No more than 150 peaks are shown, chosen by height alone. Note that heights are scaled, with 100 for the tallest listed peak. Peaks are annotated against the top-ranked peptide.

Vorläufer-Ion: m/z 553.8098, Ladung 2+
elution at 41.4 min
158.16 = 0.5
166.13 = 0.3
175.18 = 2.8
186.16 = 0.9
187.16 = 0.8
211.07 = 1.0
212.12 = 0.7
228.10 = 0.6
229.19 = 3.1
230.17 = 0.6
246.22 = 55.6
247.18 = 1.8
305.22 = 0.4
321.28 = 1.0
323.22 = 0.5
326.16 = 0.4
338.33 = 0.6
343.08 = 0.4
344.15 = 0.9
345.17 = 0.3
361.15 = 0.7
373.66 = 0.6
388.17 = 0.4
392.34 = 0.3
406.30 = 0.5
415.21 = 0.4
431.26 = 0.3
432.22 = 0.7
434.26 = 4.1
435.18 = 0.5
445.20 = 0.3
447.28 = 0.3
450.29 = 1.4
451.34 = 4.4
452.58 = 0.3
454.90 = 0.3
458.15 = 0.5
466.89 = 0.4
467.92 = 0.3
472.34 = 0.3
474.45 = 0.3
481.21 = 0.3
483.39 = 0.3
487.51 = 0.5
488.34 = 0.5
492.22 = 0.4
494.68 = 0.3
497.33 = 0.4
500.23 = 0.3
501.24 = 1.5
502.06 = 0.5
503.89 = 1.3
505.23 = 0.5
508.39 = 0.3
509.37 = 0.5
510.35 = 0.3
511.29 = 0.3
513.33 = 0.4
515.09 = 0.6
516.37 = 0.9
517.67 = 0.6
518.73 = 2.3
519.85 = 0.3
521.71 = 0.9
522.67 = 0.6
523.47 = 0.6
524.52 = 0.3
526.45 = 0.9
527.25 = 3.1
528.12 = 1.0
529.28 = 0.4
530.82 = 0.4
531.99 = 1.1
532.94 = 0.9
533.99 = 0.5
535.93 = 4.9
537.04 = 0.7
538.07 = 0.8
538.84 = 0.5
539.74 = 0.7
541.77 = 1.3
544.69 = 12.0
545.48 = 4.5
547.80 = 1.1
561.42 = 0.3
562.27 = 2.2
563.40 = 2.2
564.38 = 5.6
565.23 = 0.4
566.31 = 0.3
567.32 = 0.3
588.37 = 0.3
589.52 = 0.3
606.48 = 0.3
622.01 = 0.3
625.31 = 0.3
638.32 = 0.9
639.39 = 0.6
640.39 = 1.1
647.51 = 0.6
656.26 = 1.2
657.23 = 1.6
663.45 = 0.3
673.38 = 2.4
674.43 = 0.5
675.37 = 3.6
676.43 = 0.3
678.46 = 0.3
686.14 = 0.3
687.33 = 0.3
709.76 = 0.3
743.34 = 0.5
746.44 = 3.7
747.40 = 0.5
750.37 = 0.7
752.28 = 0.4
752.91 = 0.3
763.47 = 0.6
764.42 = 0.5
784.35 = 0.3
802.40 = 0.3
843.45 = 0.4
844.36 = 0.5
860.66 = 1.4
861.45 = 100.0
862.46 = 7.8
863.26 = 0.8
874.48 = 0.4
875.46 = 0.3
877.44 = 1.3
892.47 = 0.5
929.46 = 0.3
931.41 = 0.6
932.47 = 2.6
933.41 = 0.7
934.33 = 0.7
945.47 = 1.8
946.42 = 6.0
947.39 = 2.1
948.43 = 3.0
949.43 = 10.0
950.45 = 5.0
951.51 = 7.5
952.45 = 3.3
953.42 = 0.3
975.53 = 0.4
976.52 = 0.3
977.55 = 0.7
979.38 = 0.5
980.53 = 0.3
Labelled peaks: y_1 +R (175.18); y_2 +A (246.22); y_6 (673.38); b_1 +[TMTpro]-E (434.26); b_2 +Q (562.27); b_3 +L (675.37); b_4 +A (746.44); b_5 +D (861.45); b_6 +A (932.47); y_2-NH3 (229.19); y_5-H2O (527.25); precursor-H2O++ (544.69); b_1 13C (435.18); y_5-H2O 13C (528.12); y_6 13C (674.43); b_3 13C (676.43); b_4 13C (747.40); b_5 13C (862.46); b_6 13C (933.41)
ID: [TMTpro]-EQLADAR
P(correct): 0.99
Alternatives: none in contention
Chemical formula: C40[13C]7H80N12[15N]2O16
Monoisotopic mass: 1105.6052 Da
Error: -0.2 ppm
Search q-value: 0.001
Protein match: DNA topoisomerase 1 (TOP1, P11387)
Protein's organism: Homo sapiens
Precursor neutral mass: 1105.605 Da

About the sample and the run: Taxonomy: Homo sapiens. Biotin-labelled proteins captured on streptavidin magnetic beads, eluted by boiling, digested, TMT labelled, peptides fractionated; LC-MS/MS on Q Exactive Orbitrap. Experimental condition: strain: HEK293; material: streptavidin pulldown of cell lysate; extract: biotinylated proteins (BASU proximity labelling, streptavidin enrichment); mixed conditions: ZIKV sfRNA-BoxB or control RNA motif, Zika virus or mock infection. Enzyme used for proteolysis: trypsin. These are CID spectra acquired on Q Exactive HF. Expect fragment mass errors of up to 0.5 m/z.